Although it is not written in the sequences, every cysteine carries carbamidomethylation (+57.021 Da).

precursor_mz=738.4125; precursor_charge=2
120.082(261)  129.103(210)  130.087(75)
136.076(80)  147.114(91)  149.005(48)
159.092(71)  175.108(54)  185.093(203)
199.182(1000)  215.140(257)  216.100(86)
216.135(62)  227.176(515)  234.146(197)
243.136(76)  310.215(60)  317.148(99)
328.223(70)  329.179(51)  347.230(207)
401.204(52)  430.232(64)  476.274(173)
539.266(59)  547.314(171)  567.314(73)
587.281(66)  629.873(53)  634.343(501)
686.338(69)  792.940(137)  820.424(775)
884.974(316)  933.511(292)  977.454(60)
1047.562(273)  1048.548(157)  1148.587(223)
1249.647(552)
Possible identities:
1) ILTTNLWSAELSK - 50%
2) IITTNLWSAELSK - 50%
Precursor neutral mass: 1474.810 Da
Assigned peaks (best match): 147.114 = y1 | 234.146 = y2 | 347.230 = y3 | 476.274 = y4 | 547.314 = y5 | 634.343 = y6 | 820.424 = y7 | 933.511 = y8 | 1047.562 = y9 | 1148.587 = y10 | 1249.647 = y11 | 227.176 = b2 | 328.223 = b3 | 129.103 = y1-H2O | 130.087 = y1-NH3 | 216.135 = y2-H2O | 310.215 = b3-H2O | 199.182 = a2 | 215.140 = internal LT | 216.100 = internal TN | 243.136 = internal EL | 317.148 = internal TTN | 401.204 = internal SAEL | 430.232 = internal LTTN | 159.092 = imm W

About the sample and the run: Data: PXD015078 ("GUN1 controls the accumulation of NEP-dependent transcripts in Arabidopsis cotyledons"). Sampled organism(s): Arabidopsis thaliana. The sample: strain: Col-0; genotype: wild type; material: seedlings (cotyledons); treatment: none (no lincomycin); time: 6 days after sowing; extract: soluble protein fraction. The protease here was trypsin. Acquired on Q Exactive.